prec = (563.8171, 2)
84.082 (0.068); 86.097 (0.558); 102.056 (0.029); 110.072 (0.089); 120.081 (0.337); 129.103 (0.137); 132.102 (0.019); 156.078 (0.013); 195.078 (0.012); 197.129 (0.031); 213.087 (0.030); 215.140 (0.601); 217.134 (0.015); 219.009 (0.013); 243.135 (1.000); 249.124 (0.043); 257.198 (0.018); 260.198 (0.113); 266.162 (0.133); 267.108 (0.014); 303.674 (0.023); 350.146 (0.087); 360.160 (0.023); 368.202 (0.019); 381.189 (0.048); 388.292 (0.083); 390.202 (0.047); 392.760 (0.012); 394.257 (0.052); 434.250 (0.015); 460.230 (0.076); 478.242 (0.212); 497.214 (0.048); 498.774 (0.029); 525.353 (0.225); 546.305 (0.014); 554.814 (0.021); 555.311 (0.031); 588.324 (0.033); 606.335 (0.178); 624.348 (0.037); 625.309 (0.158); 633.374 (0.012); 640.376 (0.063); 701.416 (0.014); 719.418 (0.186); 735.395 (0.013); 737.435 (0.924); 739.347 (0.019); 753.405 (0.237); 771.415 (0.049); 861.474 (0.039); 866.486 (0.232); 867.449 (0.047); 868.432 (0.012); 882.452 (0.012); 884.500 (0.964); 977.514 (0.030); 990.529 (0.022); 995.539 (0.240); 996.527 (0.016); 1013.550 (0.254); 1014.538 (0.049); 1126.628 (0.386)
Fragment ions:
immonium K-NH3	84.082
immonium L/I	86.097
immonium E	102.056
immonium H	110.072
immonium F	120.081
y1+	132.102
int. PD	213.087
a2+	215.140
b2+	243.135
int. KK	257.198
y2+	260.198
int. HK	266.162
int. PDH	350.146
int. FPD	360.160
int. DHK	381.189
y3+	388.292
b3+	390.202
int. HKK	394.257
int. PDHK	478.242
int. FPDH	497.214
y4+	525.353
precursor-H2O++	554.814
precursor-NH3++	555.311
int. PDHKK	606.335
y5+	640.376
y6-H2O+	719.418
y6+	737.435
b6+	739.347
y7-H2O+	866.486
b7+	867.449
y7+	884.500
b8-H2O+	977.514
b8+	995.539
y8-NH3+	996.527
y8+	1013.550
precursor+	1126.628
Ranked matches:
#1 LEFPDHKKI, 0.99
Modified residues: none; Elemental formula: C53H83N13O14; Matched intensity: 87%; From protein: FERM, ARHGEF and pleckstrin domain-containing protein 1 (FARP1, Q9Y4F1); Taxon: Homo sapiens; Observed mass: 1125.620 Da

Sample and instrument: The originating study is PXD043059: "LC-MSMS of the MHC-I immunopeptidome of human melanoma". Species sampled: Homo sapiens. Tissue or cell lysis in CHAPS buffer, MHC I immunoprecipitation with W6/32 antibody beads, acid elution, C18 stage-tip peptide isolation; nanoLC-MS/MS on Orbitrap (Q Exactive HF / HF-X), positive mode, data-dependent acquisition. Conditions of this sample: extract: MHC class I immunoprecipitated peptides. Note that the peptides were measured with no protease digestion.